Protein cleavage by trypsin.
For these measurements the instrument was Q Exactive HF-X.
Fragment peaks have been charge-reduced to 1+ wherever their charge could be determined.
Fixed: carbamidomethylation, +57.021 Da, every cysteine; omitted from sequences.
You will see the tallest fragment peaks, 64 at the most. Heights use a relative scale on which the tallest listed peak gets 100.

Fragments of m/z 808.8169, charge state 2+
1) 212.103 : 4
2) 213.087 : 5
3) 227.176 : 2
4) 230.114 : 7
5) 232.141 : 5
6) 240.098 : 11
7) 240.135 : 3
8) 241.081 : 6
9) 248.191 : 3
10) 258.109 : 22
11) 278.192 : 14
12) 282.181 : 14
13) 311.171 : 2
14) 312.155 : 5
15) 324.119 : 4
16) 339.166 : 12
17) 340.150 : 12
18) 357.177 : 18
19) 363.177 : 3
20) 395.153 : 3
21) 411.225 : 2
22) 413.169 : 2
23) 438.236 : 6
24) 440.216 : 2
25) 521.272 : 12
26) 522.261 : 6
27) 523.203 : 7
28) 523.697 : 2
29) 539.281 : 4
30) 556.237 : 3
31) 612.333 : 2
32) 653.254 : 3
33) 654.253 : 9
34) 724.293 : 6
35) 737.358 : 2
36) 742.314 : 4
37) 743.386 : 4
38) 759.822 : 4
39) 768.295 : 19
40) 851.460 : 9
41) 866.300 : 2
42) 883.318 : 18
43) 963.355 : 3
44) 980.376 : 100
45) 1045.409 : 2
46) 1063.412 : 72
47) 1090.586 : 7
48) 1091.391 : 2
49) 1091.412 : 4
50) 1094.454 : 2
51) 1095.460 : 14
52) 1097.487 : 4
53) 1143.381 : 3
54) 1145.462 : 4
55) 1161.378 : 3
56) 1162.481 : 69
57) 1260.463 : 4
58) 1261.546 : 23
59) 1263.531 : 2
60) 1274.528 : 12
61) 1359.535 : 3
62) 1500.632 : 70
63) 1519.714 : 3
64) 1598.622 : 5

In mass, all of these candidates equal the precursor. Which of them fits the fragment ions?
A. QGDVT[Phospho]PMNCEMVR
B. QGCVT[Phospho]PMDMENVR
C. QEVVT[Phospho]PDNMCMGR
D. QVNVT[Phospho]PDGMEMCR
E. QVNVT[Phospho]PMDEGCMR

Choice C, QEVVT[Phospho]PDNMCMGR.

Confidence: 99%
Peak assignments: y2 +GR 232.14 | y3 +M 363.18 | y4 +C 523.20 | y5 +M 654.25 | y6 +N 768.30 | y7 +D 883.32 | y8 +P 980.38 | y9 +T[Phospho] 1161.38 | y10 +V 1260.46 | y11 +V 1359.54 | b2 +QE 258.11 | b3 +V 357.18 | y7-NH3 866.30 | y8-NH3 963.36 | y9-H3PO4 1063.41 | y9-H2O 1143.38 | y10-H3PO4 1162.48 | y11-H3PO4 1261.55 | b2-H2O 240.10 | b2-NH3 241.08 | b3-H2O 339.17 | b3-NH3 340.15 | b4-H2O 438.24 | b5-H3PO4 539.28 | a2 230.11 | parent-H3PO4++ 759.82 | int PD 213.09